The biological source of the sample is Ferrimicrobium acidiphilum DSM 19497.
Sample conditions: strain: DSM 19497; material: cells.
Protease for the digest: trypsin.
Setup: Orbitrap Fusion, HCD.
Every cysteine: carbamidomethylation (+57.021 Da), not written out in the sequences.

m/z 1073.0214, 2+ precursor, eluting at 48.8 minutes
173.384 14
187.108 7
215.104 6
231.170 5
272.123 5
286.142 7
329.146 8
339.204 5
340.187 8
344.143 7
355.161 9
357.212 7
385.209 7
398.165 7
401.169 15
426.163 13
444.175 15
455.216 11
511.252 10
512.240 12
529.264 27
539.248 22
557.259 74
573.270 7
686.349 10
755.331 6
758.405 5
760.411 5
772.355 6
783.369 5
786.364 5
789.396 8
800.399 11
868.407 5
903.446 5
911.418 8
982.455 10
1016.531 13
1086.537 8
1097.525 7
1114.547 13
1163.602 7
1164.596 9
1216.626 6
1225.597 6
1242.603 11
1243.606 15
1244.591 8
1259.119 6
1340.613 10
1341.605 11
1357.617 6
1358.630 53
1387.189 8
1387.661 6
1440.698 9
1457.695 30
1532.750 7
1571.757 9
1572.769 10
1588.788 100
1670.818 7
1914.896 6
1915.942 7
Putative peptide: GDLDGVPEQAFLNSGGIEDVL (confidence 0.99)
PTMs: none
Elemental formula: C93H145N23O35
Protein's organism: Ferrimicrobium acidiphilum
Peptide ends: one end was not made by the enzyme
Matched peaks:
ion	m/z
y2	231.170
y8	789.396
y9	903.446
y10	1016.531
y11	1163.602
y15	1588.788
b3	286.142
b4	401.169
b6	557.259
b8	783.369
b9	911.418
b10	982.455
b12	1242.603
b17	1670.818
b19	1914.896
y12-H2O	1216.626
y15-NH3	1571.757
b6-H2O	539.248
b12-NH3	1225.597
a6	529.264
internal-DV-CO	187.108
internal-DV	215.104
internal-EQA	329.146
internal-PEQ	355.161
internal-LDGV	385.209
internal-PEQAF	573.270
y11 iso1	1164.596
b12 iso1	1243.606
y15-NH3 iso1	1572.769